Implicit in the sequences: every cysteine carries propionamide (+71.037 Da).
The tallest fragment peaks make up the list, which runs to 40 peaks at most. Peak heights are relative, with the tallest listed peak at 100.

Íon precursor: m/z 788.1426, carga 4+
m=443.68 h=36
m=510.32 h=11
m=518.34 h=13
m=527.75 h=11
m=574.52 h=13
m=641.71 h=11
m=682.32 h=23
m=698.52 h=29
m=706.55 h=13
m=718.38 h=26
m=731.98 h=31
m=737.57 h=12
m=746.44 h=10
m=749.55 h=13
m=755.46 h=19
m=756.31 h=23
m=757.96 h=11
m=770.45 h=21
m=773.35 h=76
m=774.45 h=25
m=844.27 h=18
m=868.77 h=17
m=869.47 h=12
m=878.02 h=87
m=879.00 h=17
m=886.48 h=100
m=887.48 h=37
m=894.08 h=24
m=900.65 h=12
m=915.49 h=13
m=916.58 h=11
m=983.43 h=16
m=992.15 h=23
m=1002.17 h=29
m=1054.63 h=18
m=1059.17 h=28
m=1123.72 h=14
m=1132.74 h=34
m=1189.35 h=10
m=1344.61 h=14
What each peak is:
518.34 → y4
718.38 → y6
886.48 → y8
443.68 → y8++
574.52 → y11++
682.32 → y13++
731.98 → y14++
878.02 → y16++
992.15 → y18++
1189.35 → y22++
773.35 → b7
1054.63 → b10
698.52 → b13++
894.08 → b16++
1002.17 → b18++
1059.17 → b20++
1132.74 → b21++
755.46 → b7-H2O
756.31 → b7-NH3
1123.72 → b21-H2O++
774.45 → b7 isotope
887.48 → y8 isotope
Candidates, best first:
1. TDIESNIPLALDLYEVDTGGFPASLDDLR, probability 0.90
Mass error: -1.2 ppm
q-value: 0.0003
Neutral mass: 3148.541 Da

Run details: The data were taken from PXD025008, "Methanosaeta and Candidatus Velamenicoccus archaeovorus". Sample conditions: run type: fraction series; organism: Methanosaeta and Candidatus Velamenicoccus archaeovorus (enrichment culture); material: cells; medium: methanogenic medium with limonene as carbon source; fraction: gel slice 10. The proteins were cleaved with trypsin. Fragment spectra were generated by CID and measured on LTQ Orbitrap Velos. Fragment masses are of low resolution, good to about 0.5 m/z.